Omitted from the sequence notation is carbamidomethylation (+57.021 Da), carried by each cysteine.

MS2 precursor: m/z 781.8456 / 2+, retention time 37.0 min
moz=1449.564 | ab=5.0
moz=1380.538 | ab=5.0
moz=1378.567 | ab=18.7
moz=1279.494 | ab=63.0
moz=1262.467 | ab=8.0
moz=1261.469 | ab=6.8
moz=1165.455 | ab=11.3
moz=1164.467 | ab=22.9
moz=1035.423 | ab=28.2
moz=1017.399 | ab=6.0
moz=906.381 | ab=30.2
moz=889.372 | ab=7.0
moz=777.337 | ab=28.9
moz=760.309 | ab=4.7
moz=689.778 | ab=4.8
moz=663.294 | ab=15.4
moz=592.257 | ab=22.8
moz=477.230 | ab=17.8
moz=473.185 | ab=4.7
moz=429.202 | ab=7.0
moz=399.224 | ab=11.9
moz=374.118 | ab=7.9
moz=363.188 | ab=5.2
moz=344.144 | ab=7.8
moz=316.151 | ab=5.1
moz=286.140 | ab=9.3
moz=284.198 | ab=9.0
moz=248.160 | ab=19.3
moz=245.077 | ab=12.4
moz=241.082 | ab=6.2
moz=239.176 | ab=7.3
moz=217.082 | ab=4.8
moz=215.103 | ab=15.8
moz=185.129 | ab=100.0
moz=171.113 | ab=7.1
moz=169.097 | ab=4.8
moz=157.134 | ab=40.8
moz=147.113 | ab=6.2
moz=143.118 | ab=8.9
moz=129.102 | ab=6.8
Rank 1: LAVDEEENADNN[Deamidated]TK (95%)
Chemical formula: C62H99N17O30; Precursor error: +1.5 ppm; Backbone bonds with an ion: 12 of 13; Species: Homo sapiens; Measured neutral mass: 1561.677 Da; Order not fixed by the main ion series: L1-A2
Marked peaks:
moz=1449.564 | ab=5.0 | id=n/a
moz=1380.538 | ab=5.0 | id=n/a
moz=1378.567 | ab=18.7 | id=y12
moz=1279.494 | ab=63.0 | id=y11
moz=1262.467 | ab=8.0 | id=y11-17
moz=1261.469 | ab=6.8 | id=n/a
moz=1165.455 | ab=11.3 | id=n/a
moz=1164.467 | ab=22.9 | id=y10
moz=1035.423 | ab=28.2 | id=y9
moz=1017.399 | ab=6.0 | id=n/a
moz=906.381 | ab=30.2 | id=y8
moz=889.372 | ab=7.0 | id=n/a
moz=777.337 | ab=28.9 | id=y7
moz=760.309 | ab=4.7 | id=y7-17
moz=689.778 | ab=4.8 | id=y12^2+
moz=663.294 | ab=15.4 | id=y6
moz=592.257 | ab=22.8 | id=y5
moz=477.230 | ab=17.8 | id=y4
moz=473.185 | ab=4.7 | id=int VDEE
moz=429.202 | ab=7.0 | id=n/a
moz=399.224 | ab=11.9 | id=b4
moz=374.118 | ab=7.9 | id=int DEE
moz=363.188 | ab=5.2 | id=y3
moz=344.144 | ab=7.8 | id=int VDE
moz=316.151 | ab=5.1 | id=n/a
moz=286.140 | ab=9.3 | id=int AVD
moz=284.198 | ab=9.0 | id=b3
moz=248.160 | ab=19.3 | id=y2
moz=245.077 | ab=12.4 | id=int DE
moz=241.082 | ab=6.2 | id=n/a
moz=239.176 | ab=7.3 | id=n/a
moz=217.082 | ab=4.8 | id=int N[Deamidated]T
moz=215.103 | ab=15.8 | id=int VD
moz=185.129 | ab=100.0 | id=b2
moz=171.113 | ab=7.1 | id=int AV
moz=169.097 | ab=4.8 | id=n/a
moz=157.134 | ab=40.8 | id=a2
moz=147.113 | ab=6.2 | id=y1
moz=143.118 | ab=8.9 | id=int AV-28
moz=129.102 | ab=6.8 | id=y1-18

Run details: Sample species: Homo sapiens. Recorded for this sample: material: formalin-fixed paraffin-embedded tumor tissue; clinical group: diffuse large B-cell lymphoma; mixed: patient tumor and super-SILAC cell line standard; extract: tryptic peptides, strong anion exchange fractionation. For digestion, trypsin was used. These are HCD spectra.